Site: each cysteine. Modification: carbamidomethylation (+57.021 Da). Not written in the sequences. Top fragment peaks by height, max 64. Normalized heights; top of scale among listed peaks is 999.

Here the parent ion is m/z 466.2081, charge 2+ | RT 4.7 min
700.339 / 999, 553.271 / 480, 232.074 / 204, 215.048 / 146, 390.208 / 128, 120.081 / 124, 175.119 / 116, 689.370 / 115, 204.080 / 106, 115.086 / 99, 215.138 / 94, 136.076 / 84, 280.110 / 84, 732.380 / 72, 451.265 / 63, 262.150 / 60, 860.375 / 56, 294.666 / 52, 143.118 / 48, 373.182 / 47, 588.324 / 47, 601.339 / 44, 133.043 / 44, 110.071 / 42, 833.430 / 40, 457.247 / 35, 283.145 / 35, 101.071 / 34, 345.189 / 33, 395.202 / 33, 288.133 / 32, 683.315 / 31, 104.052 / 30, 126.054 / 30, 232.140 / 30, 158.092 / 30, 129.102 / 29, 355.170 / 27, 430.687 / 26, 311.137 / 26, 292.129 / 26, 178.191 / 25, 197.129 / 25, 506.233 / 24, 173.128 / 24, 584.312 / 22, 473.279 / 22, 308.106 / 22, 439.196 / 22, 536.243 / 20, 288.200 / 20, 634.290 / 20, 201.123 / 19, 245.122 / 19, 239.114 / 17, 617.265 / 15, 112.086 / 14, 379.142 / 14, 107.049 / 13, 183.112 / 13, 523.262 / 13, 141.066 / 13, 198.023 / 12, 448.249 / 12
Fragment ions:
mz,ion
101.071,imm. Q
112.086,imm. R-NH3
120.081,imm. F
133.043,imm. C(cam)
136.076,imm. Y
158.092,y1-NH3
175.119,y1
204.080,a2
232.074,b2
245.122,y2-NH3
262.150,y2
280.110,int CF-CO
283.145,int FY-CO
292.129,int YQ
308.106,int CF
311.137,int FY
373.182,y3-NH3
379.142,b3
390.208,y3
430.687,y6^2
439.196,int FYQ
536.243,y4-NH3
553.271,y4
683.315,y5-NH3
700.339,y5
860.375,y6
Leading candidate: ACFYQSR - confident
Molecular formula: C40H58N12O12S
Matched intensity: 66%
Backbone bonds with an ion: 6 of 6

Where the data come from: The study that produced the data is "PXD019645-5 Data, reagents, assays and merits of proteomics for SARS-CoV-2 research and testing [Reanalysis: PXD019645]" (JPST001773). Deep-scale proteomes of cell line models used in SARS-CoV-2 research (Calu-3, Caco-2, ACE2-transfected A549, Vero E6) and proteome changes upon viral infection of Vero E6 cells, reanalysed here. Proteins were subjected to digestion with trypsin. Instrument of acquisition: Orbitrap Fusion Lumos.